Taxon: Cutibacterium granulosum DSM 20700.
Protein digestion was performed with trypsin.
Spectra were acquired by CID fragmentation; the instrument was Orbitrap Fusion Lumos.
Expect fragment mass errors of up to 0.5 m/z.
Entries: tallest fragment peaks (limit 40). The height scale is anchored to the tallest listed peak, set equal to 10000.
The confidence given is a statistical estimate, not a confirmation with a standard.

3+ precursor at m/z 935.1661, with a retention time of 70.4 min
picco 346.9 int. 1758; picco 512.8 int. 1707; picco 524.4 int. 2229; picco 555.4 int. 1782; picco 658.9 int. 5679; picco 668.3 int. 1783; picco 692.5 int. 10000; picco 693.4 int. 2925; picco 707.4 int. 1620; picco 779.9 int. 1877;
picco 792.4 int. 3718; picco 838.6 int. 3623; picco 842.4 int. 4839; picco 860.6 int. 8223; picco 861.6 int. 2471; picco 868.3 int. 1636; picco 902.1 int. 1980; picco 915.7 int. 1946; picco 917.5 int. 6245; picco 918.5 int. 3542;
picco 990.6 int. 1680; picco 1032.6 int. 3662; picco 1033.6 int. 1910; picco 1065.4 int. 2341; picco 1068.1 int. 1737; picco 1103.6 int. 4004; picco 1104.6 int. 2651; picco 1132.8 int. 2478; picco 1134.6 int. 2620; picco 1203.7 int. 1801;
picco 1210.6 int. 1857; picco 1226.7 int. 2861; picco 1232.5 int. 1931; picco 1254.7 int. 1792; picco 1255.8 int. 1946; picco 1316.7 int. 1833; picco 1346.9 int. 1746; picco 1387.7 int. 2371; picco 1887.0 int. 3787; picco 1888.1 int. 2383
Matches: {"(-17.03)-QELVDNHAELLAALTVADGPAPAHVIR": "highly likely"}
Modified residues: cyclisation to pyroglutamate on the N-terminus
Calculated monoisotopic mass: 2802.4664 Da
Precursor mass error: +3.6 ppm
Matched intensity: 60%
Backbone bonds with an ion: 10 of 26
Peak annotations: 346.9 is y6++ | 524.4 is y4 | 658.9 is b12++ | 692.5 is y6 | 693.4 is y6 13C | 779.9 is y16++ | 792.4 is b15-H2O++ | 860.6 is y8 | 861.6 is y8 13C | 917.5 is y9 | 918.5 is y9 13C | 1032.6 is y10 | 1033.6 is y10 13C | 1103.6 is y11 | 1316.7 is b12 | 1346.9 is y26++ | 1387.7 is b13 | 1887.0 is b18 | 1888.1 is b18 13C